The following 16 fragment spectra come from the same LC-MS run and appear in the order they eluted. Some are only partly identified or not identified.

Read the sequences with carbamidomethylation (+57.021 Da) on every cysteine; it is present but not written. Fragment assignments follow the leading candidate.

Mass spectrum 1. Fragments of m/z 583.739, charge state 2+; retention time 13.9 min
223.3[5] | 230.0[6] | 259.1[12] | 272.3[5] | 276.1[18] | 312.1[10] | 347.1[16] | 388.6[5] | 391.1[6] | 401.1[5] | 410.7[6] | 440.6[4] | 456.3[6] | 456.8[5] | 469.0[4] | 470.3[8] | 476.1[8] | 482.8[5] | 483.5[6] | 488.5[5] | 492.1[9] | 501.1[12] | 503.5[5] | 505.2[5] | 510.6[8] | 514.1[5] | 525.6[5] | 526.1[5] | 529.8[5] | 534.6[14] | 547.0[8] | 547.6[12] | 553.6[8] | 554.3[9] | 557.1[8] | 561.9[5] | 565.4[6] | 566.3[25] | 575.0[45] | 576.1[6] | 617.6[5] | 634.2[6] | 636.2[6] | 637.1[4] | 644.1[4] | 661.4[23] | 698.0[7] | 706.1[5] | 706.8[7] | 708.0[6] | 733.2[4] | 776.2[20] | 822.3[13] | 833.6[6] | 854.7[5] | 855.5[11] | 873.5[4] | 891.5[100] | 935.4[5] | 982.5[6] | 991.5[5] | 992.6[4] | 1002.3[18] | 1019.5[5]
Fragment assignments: 259.1 b2-NH3 | 276.1 b2 | 347.1 y3 | 391.1 b3 | 476.1 y4 | 575.0 precursor-H2O++ | 661.4 y6 | 776.2 y7 | 891.5 y8 | 1002.3 y9-NH3 | 1019.5 y9
Best hit: FQDN[+0.9840]NAEGDR, 90% / FQDNN[+0.9840]AEGDR, 5%
The peaks do not settle the modification site.
Chemical formula: C46H67N15O21
Share of listed intensity explained: 43%

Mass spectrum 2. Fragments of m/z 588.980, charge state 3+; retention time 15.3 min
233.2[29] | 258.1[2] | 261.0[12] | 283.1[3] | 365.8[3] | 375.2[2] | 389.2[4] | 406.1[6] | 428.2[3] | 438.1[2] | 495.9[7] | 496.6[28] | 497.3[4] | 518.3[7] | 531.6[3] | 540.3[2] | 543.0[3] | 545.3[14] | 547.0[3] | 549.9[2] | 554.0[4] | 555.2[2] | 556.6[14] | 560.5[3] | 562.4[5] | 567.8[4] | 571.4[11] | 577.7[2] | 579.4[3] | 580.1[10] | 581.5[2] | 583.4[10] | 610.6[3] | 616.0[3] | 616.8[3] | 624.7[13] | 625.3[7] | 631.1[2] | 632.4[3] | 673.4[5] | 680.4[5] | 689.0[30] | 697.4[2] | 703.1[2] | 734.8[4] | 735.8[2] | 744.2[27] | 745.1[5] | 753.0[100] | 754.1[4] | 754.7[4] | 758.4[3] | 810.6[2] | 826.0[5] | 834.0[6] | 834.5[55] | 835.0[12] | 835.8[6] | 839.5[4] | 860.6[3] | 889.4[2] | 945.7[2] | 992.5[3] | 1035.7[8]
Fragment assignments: 233.2 a2 | 261.0 b2 | 375.2 y3 | 389.2 b3 | 518.3 y9++ | 545.3 y5 | 556.6 y14+++ | 583.4 precursor-H2O+++ | 624.7 y11++ | 673.4 y6 | 689.0 y12++ | 753.0 y13++ | 810.6 y7 | 834.5 y14++ | 1035.7 y9
Best hit: PYQQGRPQHQGILSR, 99%
Chemical formula: C76H121N27O22
Share of listed intensity explained: 56%

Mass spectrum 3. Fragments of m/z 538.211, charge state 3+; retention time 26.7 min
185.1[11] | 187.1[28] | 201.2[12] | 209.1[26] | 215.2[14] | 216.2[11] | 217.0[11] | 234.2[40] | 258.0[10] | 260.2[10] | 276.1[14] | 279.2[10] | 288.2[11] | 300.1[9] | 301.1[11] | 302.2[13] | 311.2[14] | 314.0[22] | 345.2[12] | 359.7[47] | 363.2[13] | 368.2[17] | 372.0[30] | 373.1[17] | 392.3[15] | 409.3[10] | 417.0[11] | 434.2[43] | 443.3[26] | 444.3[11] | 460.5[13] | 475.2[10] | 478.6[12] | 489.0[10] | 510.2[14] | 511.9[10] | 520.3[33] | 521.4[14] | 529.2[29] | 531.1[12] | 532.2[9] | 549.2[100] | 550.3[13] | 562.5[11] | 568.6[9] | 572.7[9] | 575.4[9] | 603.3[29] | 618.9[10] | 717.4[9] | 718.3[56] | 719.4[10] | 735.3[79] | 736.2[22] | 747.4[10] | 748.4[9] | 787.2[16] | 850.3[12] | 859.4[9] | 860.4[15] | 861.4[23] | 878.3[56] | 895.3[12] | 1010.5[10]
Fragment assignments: 209.1 b2 | 234.2 y2 | 302.2 b5++ | 345.2 y3-H2O | 359.7 b6++ | 363.2 y3 | 368.2 y6++ | 372.0 b3 | 434.2 y4 | 443.3 b4 | 549.2 y5 | 550.3 y5 isotope | 603.3 b5 | 718.3 b6 | 719.4 b6 isotope | 735.3 y6 | 736.2 y6 isotope | 878.3 b7 | 1010.5 y8
Best hit: AHYACDCWDAESK, 99%
Chemical formula: C67H93N19O24S2
Share of listed intensity explained: 52%

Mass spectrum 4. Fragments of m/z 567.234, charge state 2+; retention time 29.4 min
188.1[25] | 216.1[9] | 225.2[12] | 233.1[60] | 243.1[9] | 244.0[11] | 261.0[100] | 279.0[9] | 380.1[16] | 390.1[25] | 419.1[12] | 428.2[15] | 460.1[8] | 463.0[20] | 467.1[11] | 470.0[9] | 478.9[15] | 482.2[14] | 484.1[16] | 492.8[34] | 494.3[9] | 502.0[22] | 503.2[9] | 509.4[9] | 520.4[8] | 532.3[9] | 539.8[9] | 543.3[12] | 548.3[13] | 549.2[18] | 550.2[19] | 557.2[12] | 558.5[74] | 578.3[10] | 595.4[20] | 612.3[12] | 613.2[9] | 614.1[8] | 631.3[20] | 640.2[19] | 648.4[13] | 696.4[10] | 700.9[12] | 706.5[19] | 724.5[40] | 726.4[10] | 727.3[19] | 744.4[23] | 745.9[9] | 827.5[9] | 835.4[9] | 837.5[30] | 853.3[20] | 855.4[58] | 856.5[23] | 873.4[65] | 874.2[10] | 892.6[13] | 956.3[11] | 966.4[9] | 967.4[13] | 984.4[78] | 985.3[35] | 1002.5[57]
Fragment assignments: 233.1 a2 | 243.1 b2-H2O | 261.0 b2 | 279.0 y2 | 390.1 b3 | 492.8 b8++ or y8-H2O++ | 494.3 y4 | 502.0 y8++ | 558.5 precursor-H2O++ | 612.3 a5 | 631.3 y5 | 640.2 b5 | 726.4 y6-H2O | 727.3 b6 | 744.4 y6 | 855.4 b7 | 856.5 b7 isotope | 873.4 y7 | 874.2 y7 isotope | 966.4 b8-H2O | 967.4 b8-NH3 | 984.4 b8 | 985.3 b8 isotope | 1002.5 y8
Best hit: MEELHSQEM, 99%
Chemical formula: C45H72N12O18S2
Share of listed intensity explained: 59%

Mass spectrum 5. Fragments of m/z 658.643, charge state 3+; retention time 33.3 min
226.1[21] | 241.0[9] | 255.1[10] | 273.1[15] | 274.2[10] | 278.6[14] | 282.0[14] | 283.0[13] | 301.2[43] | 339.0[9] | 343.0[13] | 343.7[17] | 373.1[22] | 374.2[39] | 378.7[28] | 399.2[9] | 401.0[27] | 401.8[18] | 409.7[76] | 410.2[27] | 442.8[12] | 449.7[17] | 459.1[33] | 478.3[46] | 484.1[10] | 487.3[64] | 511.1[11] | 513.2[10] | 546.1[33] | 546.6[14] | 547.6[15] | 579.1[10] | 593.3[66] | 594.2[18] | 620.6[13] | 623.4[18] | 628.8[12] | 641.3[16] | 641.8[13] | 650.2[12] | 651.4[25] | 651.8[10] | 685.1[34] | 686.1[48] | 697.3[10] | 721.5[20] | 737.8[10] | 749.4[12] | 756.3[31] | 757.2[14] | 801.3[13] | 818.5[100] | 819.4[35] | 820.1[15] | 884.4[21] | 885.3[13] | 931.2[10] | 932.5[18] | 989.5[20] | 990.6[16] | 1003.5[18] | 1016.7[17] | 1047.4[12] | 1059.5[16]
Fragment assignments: 273.1 a2 | 301.2 b2 | 374.2 a3 | 378.7 b7++ | 409.7 y7++ | 442.8 b8++ | 459.1 b4 | 478.3 y4 | 546.1 y10++ | 579.1 b11++ | 593.3 y5 | 594.2 y5 isotope | 721.5 y6 | 756.3 b7 | 757.2 b7 isotope | 818.5 y7 | 819.4 y7 isotope | 884.4 b8 | 885.3 b8 isotope | 932.5 y8 | 989.5 y9 | 990.6 y9 isotope
Best hit: HYTGPEAQTGNPQN[+0.9840]GFVR, 99%
Chemical formula: C85H124N26O29
Share of listed intensity explained: 50%

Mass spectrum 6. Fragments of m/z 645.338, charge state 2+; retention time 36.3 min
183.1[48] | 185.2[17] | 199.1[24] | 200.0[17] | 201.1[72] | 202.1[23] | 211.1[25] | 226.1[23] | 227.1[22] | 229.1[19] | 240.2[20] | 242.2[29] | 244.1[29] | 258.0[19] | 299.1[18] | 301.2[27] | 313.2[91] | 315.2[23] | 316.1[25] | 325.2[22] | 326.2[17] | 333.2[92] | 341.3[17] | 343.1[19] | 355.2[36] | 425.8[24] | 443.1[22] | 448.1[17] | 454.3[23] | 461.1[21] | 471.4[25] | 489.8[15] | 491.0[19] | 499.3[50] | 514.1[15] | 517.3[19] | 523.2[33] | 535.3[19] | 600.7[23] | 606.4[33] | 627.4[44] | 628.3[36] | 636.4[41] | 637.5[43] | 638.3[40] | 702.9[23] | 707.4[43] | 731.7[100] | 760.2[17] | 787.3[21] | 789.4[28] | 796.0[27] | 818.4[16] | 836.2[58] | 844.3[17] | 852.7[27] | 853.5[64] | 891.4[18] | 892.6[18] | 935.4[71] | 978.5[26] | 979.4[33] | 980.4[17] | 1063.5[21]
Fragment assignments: 199.1 a2 | 229.1 y2-NH3 | 315.2 y3-H2O | 316.1 y3-NH3 | 333.2 y3 | 355.2 b3 | 448.1 y4 | 454.3 b4 | 517.3 y5-H2O | 535.3 y5 | 606.4 y6 | 636.4 precursor-H2O++ | 707.4 y7 | 836.2 y8 | 935.4 y9 | 1063.5 y10
Best hit: LLQVETASN[+0.9840]SAR, 99%
Chemical formula: C53H92N16O21
Share of listed intensity explained: 28%

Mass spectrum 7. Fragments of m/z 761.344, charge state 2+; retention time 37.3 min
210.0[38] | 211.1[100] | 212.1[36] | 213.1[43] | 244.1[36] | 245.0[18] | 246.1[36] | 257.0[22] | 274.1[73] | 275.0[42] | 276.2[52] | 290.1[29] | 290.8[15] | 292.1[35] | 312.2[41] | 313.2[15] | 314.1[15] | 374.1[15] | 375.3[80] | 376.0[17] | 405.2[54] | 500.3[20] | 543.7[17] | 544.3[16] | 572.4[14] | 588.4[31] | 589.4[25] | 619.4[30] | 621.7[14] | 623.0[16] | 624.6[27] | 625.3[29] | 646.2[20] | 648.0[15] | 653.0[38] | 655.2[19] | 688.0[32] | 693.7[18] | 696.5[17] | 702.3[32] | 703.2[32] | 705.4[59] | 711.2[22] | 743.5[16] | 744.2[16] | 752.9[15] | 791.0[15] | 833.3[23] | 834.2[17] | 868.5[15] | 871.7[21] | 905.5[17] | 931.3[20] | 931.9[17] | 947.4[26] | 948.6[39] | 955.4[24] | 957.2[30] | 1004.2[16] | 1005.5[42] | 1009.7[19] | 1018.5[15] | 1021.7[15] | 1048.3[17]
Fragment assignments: 246.1 a2 | 274.1 b2 | 276.2 y2 | 375.3 y3 | 572.4 y5-NH3 | 948.6 y8 | 1005.5 y9 | 1048.3 b9
Best hit: LCENGNMNN[+0.9840]VVTR, 50% / LCENGNMN[+0.9840]NVVTR, 20% / LCENGN[+0.9840]MNNVVTR, 20%
The peaks do not settle the modification site.

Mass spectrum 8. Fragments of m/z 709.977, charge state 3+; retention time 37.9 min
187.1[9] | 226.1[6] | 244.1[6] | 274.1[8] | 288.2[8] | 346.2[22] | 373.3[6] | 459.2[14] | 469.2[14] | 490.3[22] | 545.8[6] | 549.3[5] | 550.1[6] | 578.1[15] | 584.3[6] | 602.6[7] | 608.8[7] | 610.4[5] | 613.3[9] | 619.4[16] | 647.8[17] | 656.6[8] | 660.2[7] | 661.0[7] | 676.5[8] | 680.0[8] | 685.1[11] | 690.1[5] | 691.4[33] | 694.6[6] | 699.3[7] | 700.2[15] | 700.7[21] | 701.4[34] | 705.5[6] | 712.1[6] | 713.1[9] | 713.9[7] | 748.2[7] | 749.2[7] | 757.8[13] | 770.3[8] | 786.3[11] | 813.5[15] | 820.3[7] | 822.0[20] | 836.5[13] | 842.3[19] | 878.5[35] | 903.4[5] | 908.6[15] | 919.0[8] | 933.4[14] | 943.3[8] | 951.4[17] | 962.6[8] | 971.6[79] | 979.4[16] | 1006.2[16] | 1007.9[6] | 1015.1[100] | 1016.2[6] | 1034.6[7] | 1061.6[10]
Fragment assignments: 187.1 b2 | 226.1 b3-H2O | 244.1 b3 | 346.2 y4 | 373.3 b4 | 459.2 y5 | 613.3 y11-H2O++ | 619.4 y6 | 680.0 y12++ | 748.2 y7 | 757.8 y13++ | 770.3 b7 | 822.0 y14++ | 878.5 y15++ | 908.6 y8 | 971.6 y17++ | 1015.1 y18++
Best hit: VSGELQRN[+0.9840]GYDCECLGGGR, 90%
Chemical formula: C84H134N28O33S2
Share of listed intensity explained: 42%

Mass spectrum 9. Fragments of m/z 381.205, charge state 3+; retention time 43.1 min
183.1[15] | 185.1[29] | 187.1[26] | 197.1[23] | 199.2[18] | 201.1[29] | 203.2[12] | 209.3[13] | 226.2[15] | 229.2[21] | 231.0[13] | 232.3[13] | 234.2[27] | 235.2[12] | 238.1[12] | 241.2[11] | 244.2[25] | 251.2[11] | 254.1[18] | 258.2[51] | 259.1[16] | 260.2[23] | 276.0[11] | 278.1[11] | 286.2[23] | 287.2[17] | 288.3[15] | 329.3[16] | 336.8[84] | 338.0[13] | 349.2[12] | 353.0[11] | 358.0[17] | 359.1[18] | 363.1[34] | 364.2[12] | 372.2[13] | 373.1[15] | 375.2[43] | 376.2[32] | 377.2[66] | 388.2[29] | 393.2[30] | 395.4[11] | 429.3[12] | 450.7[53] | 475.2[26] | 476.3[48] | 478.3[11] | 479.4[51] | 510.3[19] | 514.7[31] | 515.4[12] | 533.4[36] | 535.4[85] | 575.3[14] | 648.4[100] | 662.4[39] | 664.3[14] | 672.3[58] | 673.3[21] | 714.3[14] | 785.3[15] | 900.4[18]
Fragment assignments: 185.1 b2 | 226.2 y2-H2O | 244.2 y2 | 336.8 y6++ | 375.2 precursor-H2O+++ | 388.2 y4 | 393.2 y7++ | 450.7 y8++ | 479.4 y9++ | 514.7 y10++ | 535.4 y5 | 672.3 y6 | 673.3 y6 isotope | 900.4 y8
Best hit: LAGN[+0.9840]LHFSGPK, 98%
Chemical formula: C52H80N14O15
Share of listed intensity explained: 35%

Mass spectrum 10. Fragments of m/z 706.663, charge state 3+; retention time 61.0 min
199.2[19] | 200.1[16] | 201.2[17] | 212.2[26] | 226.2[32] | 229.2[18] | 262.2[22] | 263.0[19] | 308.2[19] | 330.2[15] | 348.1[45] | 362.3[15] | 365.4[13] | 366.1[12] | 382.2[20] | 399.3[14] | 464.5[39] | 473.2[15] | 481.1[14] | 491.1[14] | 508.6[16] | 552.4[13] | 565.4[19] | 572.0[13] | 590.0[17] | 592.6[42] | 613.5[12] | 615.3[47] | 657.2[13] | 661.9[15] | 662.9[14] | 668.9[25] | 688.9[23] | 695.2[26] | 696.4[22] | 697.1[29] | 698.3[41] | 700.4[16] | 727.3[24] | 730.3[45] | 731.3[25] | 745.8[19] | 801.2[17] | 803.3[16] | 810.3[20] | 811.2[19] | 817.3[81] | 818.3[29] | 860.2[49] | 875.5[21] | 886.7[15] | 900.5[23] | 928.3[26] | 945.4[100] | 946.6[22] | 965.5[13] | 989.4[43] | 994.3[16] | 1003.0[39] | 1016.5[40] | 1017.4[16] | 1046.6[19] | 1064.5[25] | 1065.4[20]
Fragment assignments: 212.2 b2 | 262.2 y2 | 308.2 y5++ | 382.2 b4-H2O or y3-NH3 | 399.3 y3 | 473.2 y8++ | 565.4 y10++ | 615.3 y5 | 727.3 b7 | 730.3 y6 | 731.3 y6 isotope | 745.8 y13++ | 817.3 y7 | 818.3 y7 isotope | 860.2 y15++ | 945.4 y8 | 989.4 b9 | 1016.5 y9 | 1017.4 y9 isotope
Best hit: NPSTVEVFDLAQSN[+0.9840]SEHSR, 98%
Chemical formula: C88H136N26O35
Share of listed intensity explained: 41%

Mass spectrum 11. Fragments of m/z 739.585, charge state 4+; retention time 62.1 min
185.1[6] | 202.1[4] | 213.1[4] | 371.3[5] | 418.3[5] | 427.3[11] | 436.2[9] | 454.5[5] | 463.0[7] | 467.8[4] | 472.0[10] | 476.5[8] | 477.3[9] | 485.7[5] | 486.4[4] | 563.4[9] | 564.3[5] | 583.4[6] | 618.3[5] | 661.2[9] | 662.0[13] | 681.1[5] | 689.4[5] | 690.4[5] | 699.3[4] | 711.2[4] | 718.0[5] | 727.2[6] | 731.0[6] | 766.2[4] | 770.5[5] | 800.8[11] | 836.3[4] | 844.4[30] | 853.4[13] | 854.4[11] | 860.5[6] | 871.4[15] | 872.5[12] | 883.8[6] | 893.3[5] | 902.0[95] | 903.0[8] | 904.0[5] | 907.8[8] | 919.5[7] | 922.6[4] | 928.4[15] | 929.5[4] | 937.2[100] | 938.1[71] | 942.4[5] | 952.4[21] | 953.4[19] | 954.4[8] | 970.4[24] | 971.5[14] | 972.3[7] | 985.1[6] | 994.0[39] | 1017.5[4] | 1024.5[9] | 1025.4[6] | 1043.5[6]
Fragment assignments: 185.1 b2-NH3 | 202.1 b2 | 418.3 y3-NH3 | 436.2 b8++ | 485.7 b9++ | 563.4 y14+++ | 661.2 y5-H2O | 662.0 y11++ | 699.3 b6 | 766.2 y6 | 770.5 b7 | 800.8 y13++ | 844.4 y14++ | 853.4 b8-H2O | 871.4 b8 | 937.2 y16++ | 952.4 b9-H2O | 970.4 b9 | 971.5 b9 isotope
Best hit: NSVCHTATVIANSFMHCGTTSDQ[+0.9840]FLR, 90%
Chemical formula: C123H191N37O42S3
Share of listed intensity explained: 38%

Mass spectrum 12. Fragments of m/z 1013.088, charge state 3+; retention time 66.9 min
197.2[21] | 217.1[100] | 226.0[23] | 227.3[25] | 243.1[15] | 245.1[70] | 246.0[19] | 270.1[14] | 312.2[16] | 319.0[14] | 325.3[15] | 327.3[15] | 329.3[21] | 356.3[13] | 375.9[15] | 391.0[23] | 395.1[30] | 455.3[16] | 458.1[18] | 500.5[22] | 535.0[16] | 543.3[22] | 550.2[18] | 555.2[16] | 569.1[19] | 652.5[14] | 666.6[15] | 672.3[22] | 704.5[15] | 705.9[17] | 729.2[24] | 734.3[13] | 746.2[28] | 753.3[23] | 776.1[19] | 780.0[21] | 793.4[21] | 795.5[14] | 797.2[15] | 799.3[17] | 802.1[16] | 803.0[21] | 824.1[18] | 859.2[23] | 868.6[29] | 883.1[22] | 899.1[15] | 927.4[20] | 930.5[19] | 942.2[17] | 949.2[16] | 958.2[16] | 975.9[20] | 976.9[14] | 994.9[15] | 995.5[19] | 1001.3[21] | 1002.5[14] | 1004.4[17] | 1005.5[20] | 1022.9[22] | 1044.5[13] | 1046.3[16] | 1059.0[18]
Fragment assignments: 217.1 a2 | 245.1 b2 | 395.1 y3 | 555.2 y4 | 753.3 y12++ | 797.2 y6 | 802.1 y13++ | 975.9 b16++ | 995.5 y16++ | 1046.3 b8
Best hit: MLMFECHPQVCPAGEYCQNQCFTK picked at isotope +2, 45%

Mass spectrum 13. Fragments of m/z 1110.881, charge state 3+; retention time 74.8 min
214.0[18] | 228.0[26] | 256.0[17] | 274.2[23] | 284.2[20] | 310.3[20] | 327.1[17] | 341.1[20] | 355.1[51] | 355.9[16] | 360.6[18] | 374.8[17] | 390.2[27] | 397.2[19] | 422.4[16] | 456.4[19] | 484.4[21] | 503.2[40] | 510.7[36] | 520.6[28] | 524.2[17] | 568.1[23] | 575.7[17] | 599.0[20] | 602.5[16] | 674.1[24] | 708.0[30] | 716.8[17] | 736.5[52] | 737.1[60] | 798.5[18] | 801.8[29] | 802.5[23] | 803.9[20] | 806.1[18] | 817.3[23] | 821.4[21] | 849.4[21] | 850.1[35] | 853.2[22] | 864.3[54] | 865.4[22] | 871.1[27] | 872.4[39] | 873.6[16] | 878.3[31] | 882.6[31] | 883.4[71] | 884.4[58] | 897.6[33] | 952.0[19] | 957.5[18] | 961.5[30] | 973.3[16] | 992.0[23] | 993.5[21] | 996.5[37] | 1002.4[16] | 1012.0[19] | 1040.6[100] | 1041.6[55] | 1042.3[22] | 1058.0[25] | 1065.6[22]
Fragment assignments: 310.3 b3 | 390.2 y3 | 503.2 y4 | 602.5 y5 | 736.5 y15++ | 817.3 b17++ | 849.4 y17++ | 864.3 b8 | 865.4 b8 isotope | 872.4 y9 | 878.3 y18++ | 961.5 b9 | 1040.6 y11 | 1041.6 y11 isotope
Best hit: PVLAEPQEPAASVDTAGPEPSCSPAAGAAVLSQR, 90%
Chemical formula: C141H228N40O51S
Share of listed intensity explained: 30%

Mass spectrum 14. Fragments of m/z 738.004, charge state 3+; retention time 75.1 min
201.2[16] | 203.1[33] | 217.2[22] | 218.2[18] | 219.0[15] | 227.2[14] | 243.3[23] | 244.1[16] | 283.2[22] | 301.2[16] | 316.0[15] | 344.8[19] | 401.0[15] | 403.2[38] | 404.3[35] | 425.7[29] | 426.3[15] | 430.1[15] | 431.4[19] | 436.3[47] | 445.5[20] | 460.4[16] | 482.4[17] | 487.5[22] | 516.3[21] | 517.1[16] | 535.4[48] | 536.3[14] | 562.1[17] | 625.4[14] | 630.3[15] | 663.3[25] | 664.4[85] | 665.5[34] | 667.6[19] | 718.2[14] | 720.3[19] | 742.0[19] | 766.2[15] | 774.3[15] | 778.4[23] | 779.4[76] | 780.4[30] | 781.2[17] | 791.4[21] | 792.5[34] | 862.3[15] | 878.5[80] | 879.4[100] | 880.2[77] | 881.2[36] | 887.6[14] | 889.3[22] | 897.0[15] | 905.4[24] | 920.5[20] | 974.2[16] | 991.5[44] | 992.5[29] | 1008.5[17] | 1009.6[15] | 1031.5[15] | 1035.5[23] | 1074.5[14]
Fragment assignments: 203.1 b2 | 403.2 b4 | 436.3 y3 | 460.4 b5 | 535.4 y4 | 536.3 y4 isotope | 664.4 y5 | 665.5 y5 isotope | 667.6 b13++ | 778.4 y6 | 879.4 y7 | 889.3 b9 or b17++ | 905.4 y16++ | 991.5 y8-NH3 | 992.5 y8-NH3 isotope | 1008.5 y8
Best hit: AMLSGPGQFAEN[+0.9840]ETNEVNFR, 50% / AMLSGPGQFAENETN[+0.9840]EVNFR, 35%
The peaks do not settle the modification site.

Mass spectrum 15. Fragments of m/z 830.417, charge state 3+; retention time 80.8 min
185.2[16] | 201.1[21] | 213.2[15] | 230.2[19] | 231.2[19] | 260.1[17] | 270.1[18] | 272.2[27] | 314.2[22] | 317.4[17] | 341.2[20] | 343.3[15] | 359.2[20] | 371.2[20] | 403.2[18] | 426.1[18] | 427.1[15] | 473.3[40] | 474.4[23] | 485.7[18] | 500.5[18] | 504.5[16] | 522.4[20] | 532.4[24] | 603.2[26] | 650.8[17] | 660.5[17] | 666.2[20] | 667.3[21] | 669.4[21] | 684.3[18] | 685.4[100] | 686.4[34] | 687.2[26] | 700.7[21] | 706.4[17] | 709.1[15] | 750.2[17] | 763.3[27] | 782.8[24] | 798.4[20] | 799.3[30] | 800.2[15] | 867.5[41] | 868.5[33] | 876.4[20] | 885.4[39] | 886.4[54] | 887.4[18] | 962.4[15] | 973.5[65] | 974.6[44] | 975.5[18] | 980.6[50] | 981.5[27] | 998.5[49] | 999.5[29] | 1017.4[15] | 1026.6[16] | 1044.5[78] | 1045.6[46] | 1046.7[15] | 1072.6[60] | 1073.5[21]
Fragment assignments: 185.2 b2 | 260.1 y2 | 341.2 y3-H2O | 343.3 y6++ | 359.2 y3 | 473.3 y4 | 522.4 b5 | 667.3 y6-H2O | 669.4 b6 | 685.4 y6 | 686.4 y6 isotope | 798.4 b7 | 799.3 y7 | 800.2 y7 isotope | 867.5 b8-H2O | 885.4 b8 | 886.4 y8 | 887.4 y8 isotope | 973.5 y9 | 974.6 y9 isotope | 980.6 b9-H2O | 981.5 b9-H2O isotope | 998.5 b9 | 999.5 b9 isotope | 1044.5 y10 | 1045.6 y10 isotope
Best hit: LAHSLFESIMSTQASSNPN[+0.9840]NVLK, 65% / LAHSLFESIMSTQASSNPNN[+0.9840]VLK, 25% / LAHSLFESIMSTQASSN[+0.9840]PNNVLK, 5%
The peaks do not settle the modification site.

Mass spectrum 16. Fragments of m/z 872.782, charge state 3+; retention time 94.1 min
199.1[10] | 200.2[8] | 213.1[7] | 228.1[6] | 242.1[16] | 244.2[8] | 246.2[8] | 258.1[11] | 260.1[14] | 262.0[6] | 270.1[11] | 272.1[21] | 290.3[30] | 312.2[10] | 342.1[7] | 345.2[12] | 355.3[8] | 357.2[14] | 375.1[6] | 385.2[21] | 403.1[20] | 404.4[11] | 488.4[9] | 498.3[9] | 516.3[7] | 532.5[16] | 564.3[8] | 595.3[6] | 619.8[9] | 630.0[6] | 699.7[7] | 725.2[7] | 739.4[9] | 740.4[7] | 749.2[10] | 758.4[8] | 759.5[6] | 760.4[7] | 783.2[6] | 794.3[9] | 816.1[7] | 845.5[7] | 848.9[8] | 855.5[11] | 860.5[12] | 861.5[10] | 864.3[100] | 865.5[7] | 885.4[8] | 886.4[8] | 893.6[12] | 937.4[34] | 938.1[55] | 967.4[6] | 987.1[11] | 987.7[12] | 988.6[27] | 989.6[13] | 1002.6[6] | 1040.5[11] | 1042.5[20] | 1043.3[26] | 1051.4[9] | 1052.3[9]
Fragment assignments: 262.0 a2 | 270.1 y2-H2O | 272.1 b2-H2O | 290.3 b2 | 375.1 a3 | 385.2 b3-H2O | 403.1 b3 | 498.3 b4-H2O | 516.3 b4 | 532.5 y4 | 758.4 b12++ or y12++ | 860.5 y7 | 864.3 y14++ | 937.4 y15++ | 987.1 y16++ | 988.6 y8 | 989.6 y8 isotope | 1043.3 b17++ | 1051.4 y17++
Best hit: ECIIQVFPDEFHLQTLNPFLR, 99%
Chemical formula: C121H182N30O33S
Share of listed intensity explained: 46%

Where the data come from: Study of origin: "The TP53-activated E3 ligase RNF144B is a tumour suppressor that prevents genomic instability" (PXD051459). The sample was taken from Mus musculus. GFP-sorted MEFs lysed in 6 M urea/200 mM ammonium bicarbonate, sonicated, digested with trypsin and Lys-C; 2 µg analysed label-free by LC-MS/MS with a 90 min gradient on an Orbitrap Eclipse; Proteome Discoverer/Mascot search. Sample details: material: oncogene-expressing (E1A, HRas G12V) mouse embryonic fibroblasts; genotype: control shRNA (Renilla); medium: DMEM with 10% FBS. Cleaved with trypsin. Fragmentation was carried out by HCD, with Orbitrap Eclipse as the instrument. Expect fragment mass errors of up to 0.5 m/z.